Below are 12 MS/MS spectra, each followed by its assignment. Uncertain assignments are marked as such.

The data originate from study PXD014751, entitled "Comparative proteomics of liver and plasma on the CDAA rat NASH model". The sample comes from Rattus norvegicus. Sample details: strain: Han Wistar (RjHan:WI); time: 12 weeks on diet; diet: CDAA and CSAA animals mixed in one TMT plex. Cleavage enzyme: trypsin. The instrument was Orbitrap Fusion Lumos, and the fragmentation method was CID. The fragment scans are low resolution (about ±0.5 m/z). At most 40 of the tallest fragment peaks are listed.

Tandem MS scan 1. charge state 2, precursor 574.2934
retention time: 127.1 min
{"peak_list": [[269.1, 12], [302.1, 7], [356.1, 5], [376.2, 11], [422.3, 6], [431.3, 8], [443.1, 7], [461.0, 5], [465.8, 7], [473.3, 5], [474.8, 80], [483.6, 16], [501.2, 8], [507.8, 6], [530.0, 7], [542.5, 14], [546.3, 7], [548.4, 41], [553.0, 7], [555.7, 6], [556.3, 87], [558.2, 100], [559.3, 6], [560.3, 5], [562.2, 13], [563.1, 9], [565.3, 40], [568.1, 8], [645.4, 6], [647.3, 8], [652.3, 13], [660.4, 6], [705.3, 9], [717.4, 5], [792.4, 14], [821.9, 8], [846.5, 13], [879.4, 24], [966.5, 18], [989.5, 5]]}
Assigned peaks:
269.1,y2 +SY
356.1,y3 +S
443.1,y4 +S
542.5,b3 +(+229.16)-ALQ
705.3,b4 +Y
792.4,b5 +S
879.4,b6 +S
966.5,b7 +S
565.3,prec-H2O^2+
ID: (+229.16)-ALQYSSSY - almost certain, 99%
Modifications: a TMT 6/10/11-plex tag on the N-terminus | Error: -3.3 ppm | Bonds covered: 5 of 7 | Source protein: Kynurenine/alpha-aminoadipate aminotransferase, mitochondrial (Aadat, Q64602) | Position in protein: 71-78 | Observed mass: 1146.572 Da | Order not fixed by the main ion series: A1-Q3

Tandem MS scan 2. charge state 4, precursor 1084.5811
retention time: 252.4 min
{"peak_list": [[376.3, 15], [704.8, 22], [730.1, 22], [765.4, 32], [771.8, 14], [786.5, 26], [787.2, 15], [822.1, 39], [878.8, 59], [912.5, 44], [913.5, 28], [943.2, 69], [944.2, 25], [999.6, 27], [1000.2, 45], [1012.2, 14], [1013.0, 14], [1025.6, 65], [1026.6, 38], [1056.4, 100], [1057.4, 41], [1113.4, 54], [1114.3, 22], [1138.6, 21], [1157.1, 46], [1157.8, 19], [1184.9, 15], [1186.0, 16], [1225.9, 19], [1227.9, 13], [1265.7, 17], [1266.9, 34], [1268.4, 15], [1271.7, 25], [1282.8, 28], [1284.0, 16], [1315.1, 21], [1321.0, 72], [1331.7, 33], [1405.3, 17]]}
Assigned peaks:
376.3,y1 +K(+229.16)
765.4,y4 +NQF
912.5,y5 +F
1025.6,y6 +I
1138.6,y7 +I
1282.8,y9 +GS
1012.2,y15^2+
1113.4,y17^2+ +N(+0.98)S
730.1,b10^2+
786.5,b11^2+ +I
822.1,b12^2+ +A
878.8,b13^2+ +L
943.2,b14^2+ +E
999.6,b15^2+ +L
1056.4,b16^2+ +L
1157.1,b18^2+ +N(+0.98)S
1186.0,b19^2+ +G
1266.9,b20^2+ +Y
1331.7,b21^2+ +E
1405.3,b22^2+ +F
1265.7,y9-NH3
1225.9,y8 or y19^2+
913.5,y5 iso1
1026.6,y6 iso1
1284.0,y9 iso1
ID: (+229.16)-K(+229.16)PPTFGDASVIALELLN(+0.98)SGYEFDEGSIIFNQFK(+229.16) - about even, 50% or (+229.16)-K(+229.16)PPTFGDASVIALELLNSGYEFDEGSIIFNQFK(+229.16) isolated at M+1 - less likely, 30% or anything else - less likely, 20%
Observed mass: 4334.295 Da

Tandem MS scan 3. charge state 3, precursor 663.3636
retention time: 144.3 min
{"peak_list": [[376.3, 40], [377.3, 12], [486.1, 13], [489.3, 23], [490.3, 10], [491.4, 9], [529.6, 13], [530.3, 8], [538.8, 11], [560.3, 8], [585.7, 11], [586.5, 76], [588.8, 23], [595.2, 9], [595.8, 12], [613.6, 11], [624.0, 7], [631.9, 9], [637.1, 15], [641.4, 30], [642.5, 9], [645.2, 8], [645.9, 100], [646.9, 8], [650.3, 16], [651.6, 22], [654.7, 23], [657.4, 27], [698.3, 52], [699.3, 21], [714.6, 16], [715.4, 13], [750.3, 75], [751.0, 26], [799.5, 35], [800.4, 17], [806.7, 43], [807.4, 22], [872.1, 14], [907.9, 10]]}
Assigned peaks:
641.4,y6
698.3,y7 +G
799.5,y8 +T
538.8,b8^2+
595.8,b9^2+ +L
645.9,b10^2+ +T
872.1,b15^2+
586.5,b9-H2O^2+
637.1,b10-H2O^2+
657.4,prec-H2O^3+
642.5,y6 iso1
699.3,y7 iso1
800.4,y8 iso1
ID: (+229.16)-LTSVETESLTGPQAVAR - about even, 60% or anything else - about even, 40%
Observed mass: 1987.069 Da

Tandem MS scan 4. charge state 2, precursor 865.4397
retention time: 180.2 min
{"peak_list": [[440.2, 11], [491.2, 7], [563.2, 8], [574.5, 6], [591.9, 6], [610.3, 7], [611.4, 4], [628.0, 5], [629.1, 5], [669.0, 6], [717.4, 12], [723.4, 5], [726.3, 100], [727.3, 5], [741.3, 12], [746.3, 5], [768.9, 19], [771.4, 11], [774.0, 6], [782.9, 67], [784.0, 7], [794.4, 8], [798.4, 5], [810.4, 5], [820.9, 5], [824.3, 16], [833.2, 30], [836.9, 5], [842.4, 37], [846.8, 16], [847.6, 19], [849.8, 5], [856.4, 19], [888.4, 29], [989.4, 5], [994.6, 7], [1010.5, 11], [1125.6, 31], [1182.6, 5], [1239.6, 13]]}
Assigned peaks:
491.2,y4
888.4,y9
989.4,y10 +T
741.3,b5
842.4,b6 +T
1010.5,b8 +PA
1125.6,b9 +D
1182.6,b10 +G
1239.6,b11 +G
726.3,b13^2+ +PD
782.9,b14^2+ +I
610.3,b4-H2O
723.4,b5-H2O
824.3,b6-H2O
717.4,b13-H2O^2+
856.4,prec-H2O^2+
ID: (+229.16)-GHGFITPADGGPDIF - almost certain, 99%
Modifications: a TMT 6/10/11-plex tag on the N-terminus | Error: -1.5 ppm | Bonds covered: 8 of 14 | Source protein: Calcium-regulated heat stable protein 1 (Carhsp1, Q9WU49) | Position in protein: 75-89 | Observed mass: 1728.865 Da | Order not fixed by the main ion series: G1-I5, P7-A8, P12-D13

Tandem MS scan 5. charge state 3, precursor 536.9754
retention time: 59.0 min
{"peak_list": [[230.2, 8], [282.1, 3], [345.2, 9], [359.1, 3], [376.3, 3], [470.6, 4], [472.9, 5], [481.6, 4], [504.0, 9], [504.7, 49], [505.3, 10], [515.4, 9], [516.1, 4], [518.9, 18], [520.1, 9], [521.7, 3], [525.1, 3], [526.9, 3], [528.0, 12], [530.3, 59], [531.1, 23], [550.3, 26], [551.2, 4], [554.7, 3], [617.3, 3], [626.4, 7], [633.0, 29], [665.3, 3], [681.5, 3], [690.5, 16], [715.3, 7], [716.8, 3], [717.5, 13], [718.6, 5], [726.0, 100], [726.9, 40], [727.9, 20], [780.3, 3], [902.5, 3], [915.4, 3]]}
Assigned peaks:
376.3,y1 +K(+229.16)
550.3,y3 +SS
665.3,y4 +D
633.0,y8^2+
345.2,b1 +(+229.16)-D
472.9,b5^2+
617.3,b8^2+ +DSS
530.3,b3 or b6^2+
551.2,y3 iso1
ID: (+229.16)-DGQGK(+229.16)DSSK(+229.16) - highly likely, 95%
Modifications: a TMT 6/10/11-plex tag on the N-terminus, a TMT 6/10/11-plex tag on K5 and a TMT 6/10/11-plex tag on K9 | Error: -2.7 ppm | Bonds covered: 4 of 8 | Observed mass: 1607.904 Da | Order not fixed by the main ion series: G2-K5

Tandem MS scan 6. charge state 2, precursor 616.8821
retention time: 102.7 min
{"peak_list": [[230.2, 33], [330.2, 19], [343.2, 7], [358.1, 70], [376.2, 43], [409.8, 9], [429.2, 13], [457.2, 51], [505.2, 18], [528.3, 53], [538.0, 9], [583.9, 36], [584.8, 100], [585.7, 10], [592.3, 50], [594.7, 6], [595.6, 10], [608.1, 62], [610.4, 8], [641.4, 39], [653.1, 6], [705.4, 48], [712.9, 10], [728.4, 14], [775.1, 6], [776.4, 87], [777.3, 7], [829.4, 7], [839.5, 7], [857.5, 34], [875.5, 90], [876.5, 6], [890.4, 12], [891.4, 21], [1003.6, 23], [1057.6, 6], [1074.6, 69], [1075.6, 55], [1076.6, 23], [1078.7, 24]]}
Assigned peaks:
376.2,y1 +K(+229.16)
505.2,y2 +E
592.3,y3 +S
705.4,y4 +L
776.4,y5 +A
875.5,y6 +V
358.1,b1 +(+229.16)-Q
457.2,b2 +V
528.3,b3 +A
641.4,b4 +L
728.4,b5 +S
857.5,b6 +E
839.5,b6-H2O
330.2,a1
429.2,a2
829.4,a6
608.1,prec-H2O^2+
777.3,y5 iso1
876.5,y6 iso1
ID: (+229.16)-QVALSEK(+229.16) - almost certain, 99%
Modifications: a TMT 6/10/11-plex tag on the N-terminus and a TMT 6/10/11-plex tag on K7 | Error: -3.7 ppm | Bonds covered: 6 of 6 | Observed mass: 1231.750 Da | Order not fixed by the main ion series: none

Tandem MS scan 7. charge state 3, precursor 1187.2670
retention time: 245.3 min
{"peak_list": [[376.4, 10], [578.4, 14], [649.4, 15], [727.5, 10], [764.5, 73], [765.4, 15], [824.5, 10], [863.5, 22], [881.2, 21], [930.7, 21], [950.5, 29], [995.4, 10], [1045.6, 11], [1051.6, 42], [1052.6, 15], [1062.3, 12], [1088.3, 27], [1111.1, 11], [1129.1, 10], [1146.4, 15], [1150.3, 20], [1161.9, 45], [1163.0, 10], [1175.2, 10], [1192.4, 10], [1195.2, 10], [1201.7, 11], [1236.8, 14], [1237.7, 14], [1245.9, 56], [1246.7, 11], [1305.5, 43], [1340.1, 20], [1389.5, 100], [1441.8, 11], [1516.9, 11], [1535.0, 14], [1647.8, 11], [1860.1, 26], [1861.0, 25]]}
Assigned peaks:
376.4,y1 +K(+229.16)
578.4,y3 +SD
649.4,y4 +A
764.5,y5 +D
863.5,y6 +V
950.5,y7 +S
1051.6,y8 +T
1237.7,y10 +SV
1441.8,y12 +GF
727.5,b5
1045.6,b8 +C(+57.02)GT
1201.7,b10 +GV
1516.9,b13 +DSI
1647.8,b14 +M
824.5,b14^2+
881.2,b15^2+ +L
1860.1,b16 +V
930.7,b16^2+
995.4,b17^2+ +E
1088.3,b19^2+ +EG
1161.9,b20^2+ +F
1305.5,b23^2+ +SVT
1535.0,b28^2+
1245.9,b22-H2O^2+
1389.5,b25-H2O^2+
765.4,y5 iso1
1052.6,y8 iso1
1861.0,b16 iso1
ID: (+229.16)-VLDVAC(+57.02)GTGVDSIMLVEEGFSVTSVDASDK(+229.16) isolated at M+1 - almost certain, 99%
Modifications: a TMT 6/10/11-plex tag on the N-terminus, carbamidomethylation on C6 and a TMT 6/10/11-plex tag on K30 | Bonds covered: 19 of 29 | Source protein: Glycine N-methyltransferase (Gnmt, P13255) | Position in protein: 61-90 | Observed mass: 3558.779 Da (M+1 peak) | Order not fixed by the main ion series: V1-A5, C6-T8, G9-V10, D11-I13, S21-V22

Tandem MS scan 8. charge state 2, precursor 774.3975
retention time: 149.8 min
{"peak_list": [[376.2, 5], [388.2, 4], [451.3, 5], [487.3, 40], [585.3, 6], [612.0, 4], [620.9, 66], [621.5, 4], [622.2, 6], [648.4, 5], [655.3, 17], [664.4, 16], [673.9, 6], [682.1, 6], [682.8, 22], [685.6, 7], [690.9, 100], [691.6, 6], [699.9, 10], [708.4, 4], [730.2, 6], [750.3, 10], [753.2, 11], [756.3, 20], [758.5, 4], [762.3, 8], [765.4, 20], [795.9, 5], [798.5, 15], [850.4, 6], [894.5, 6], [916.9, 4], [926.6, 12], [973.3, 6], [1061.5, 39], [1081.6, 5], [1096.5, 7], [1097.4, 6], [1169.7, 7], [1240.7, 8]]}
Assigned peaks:
622.2,y6
750.3,y7 +Q
1061.5,y10 +PTI
388.2,b2 +(+229.16)-AS
487.3,b3 +V
798.5,b6 +PTI
926.6,b7 +Q
1169.7,b9 +DQ
1240.7,b10 +A
765.4,prec-H2O^2+
ID: (+229.16)-ASVPTIQDQASAM - almost certain, 99%
Modifications: a TMT 6/10/11-plex tag on the N-terminus | Error: -3.8 ppm | Bonds covered: 6 of 12 | Observed mass: 1546.780 Da | Order not fixed by the main ion series: A1-S2, P4-I6, D8-Q9, S11-M13

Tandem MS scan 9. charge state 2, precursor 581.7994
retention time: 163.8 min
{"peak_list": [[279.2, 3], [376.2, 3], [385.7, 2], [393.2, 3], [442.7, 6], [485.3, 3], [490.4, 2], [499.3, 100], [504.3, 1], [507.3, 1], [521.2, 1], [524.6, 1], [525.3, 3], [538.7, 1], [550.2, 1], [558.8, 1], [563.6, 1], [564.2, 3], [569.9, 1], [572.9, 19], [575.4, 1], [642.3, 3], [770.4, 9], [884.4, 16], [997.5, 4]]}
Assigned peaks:
279.2,y2 +LF
393.2,y3 +N
642.3,b4
770.4,b6 +GA
884.4,b7 +N
997.5,b8 +L
376.2,y3-NH3
485.3,a3
572.9,prec-H2O^2+
ID: (+229.16)-EGPEGANLF - almost certain, 99%
Modifications: a TMT 6/10/11-plex tag on the N-terminus | Error: -2.3 ppm | Bonds covered: 4 of 8 | Observed mass: 1161.584 Da | Order not fixed by the main ion series: E1-E4, G5-A6

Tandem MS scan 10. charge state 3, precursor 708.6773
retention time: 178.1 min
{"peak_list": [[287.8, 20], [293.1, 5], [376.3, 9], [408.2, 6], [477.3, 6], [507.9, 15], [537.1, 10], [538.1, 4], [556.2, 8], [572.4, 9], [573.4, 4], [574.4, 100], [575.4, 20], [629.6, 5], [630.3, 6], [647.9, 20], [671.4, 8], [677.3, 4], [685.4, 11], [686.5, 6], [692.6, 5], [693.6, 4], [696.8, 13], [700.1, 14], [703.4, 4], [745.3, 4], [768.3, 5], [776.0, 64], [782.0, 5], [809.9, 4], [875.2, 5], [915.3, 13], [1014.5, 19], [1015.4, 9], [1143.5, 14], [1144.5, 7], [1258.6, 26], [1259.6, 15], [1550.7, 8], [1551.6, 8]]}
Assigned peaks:
376.3,y1 +K(+229.16)
477.3,y2 +T
574.4,y3 +P
287.8,y3^2+
703.4,y4 +E
768.3,b4
915.3,b5 +F
1014.5,b6 +V
507.9,b6^2+
1143.5,b7 +E
572.4,b7^2+
1258.6,b8 +D
630.3,b8^2+
1550.7,b10 +YE
776.0,b10^2+
685.4,y4-H2O
575.4,y3 iso1
686.5,y4-H2O iso1
1015.4,b6 iso1
1144.5,b7 iso1
1259.6,b8 iso1
1551.6,b10 iso1
ID: (+229.16)-MYDEFVEDYEPTK(+229.16) - almost certain, 99%
Modifications: a TMT 6/10/11-plex tag on the N-terminus and a TMT 6/10/11-plex tag on K13 | Error: -3.5 ppm | Bonds covered: 9 of 12 | Observed mass: 2123.010 Da | Order not fixed by the main ion series: M1-E4

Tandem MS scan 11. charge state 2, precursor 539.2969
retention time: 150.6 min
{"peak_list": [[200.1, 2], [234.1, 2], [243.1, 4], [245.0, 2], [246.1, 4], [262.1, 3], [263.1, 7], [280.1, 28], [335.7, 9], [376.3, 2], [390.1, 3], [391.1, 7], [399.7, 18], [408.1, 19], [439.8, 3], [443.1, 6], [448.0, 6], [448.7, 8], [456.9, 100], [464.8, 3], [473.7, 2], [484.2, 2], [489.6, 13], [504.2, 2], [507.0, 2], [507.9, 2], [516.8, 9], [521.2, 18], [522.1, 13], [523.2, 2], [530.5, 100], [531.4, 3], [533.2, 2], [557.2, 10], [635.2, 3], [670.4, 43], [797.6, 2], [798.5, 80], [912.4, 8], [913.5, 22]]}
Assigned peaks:
280.1,y2 +NF
408.1,y3 +Q
521.2,y4 +I
635.2,y5 +N
557.2,b3 +(+229.16)-NVN
670.4,b4 +I
798.5,b5 +Q
912.4,b6 +N
262.1,y2-H2O
263.1,y2-NH3
390.1,y3-H2O
391.1,y3-NH3
504.2,y4-NH3
530.5,prec-H2O^2+
ID: (+229.16)-NVNIQNF - almost certain, 99%
Modifications: a TMT 6/10/11-plex tag on the N-terminus | Error: -2.3 ppm | Bonds covered: 5 of 6 | Observed mass: 1076.579 Da | Order not fixed by the main ion series: N1-V2

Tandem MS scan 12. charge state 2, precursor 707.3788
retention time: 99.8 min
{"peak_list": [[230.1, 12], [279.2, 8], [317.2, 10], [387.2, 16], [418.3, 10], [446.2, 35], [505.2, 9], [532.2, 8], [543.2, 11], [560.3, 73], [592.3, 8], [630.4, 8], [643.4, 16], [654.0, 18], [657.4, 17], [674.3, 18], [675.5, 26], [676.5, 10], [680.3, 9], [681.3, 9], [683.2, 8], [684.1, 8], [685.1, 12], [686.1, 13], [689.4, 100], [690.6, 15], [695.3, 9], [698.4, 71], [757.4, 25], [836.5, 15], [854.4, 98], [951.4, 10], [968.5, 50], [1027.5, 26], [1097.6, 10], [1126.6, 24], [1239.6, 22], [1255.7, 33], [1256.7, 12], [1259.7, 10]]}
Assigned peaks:
387.2,y3 +VLR
757.4,y7
854.4,y8 +P
968.5,y9 +N
1097.6,y10 +E
317.2,b1 +(+229.16)-S
446.2,b2 +E
560.3,b3 +N
657.4,b4 +P
1027.5,b8
1126.6,b9 +V
1239.6,b10 +L
643.4,y6-NH3
836.5,y8-H2O
951.4,y9-NH3
543.2,b3-NH3
418.3,a2
532.2,a3
698.4,prec-H2O^2+
ID: (+229.16)-SENPPGSEVLR - almost certain, 99%
Modifications: a TMT 6/10/11-plex tag on the N-terminus | Error: -2.3 ppm | Bonds covered: 7 of 10 | Source protein: Serum paraoxonase/arylesterase 1 (Pon1, P55159) | Position in protein: 296-306 | Observed mass: 1412.743 Da | Order not fixed by the main ion series: P5-E8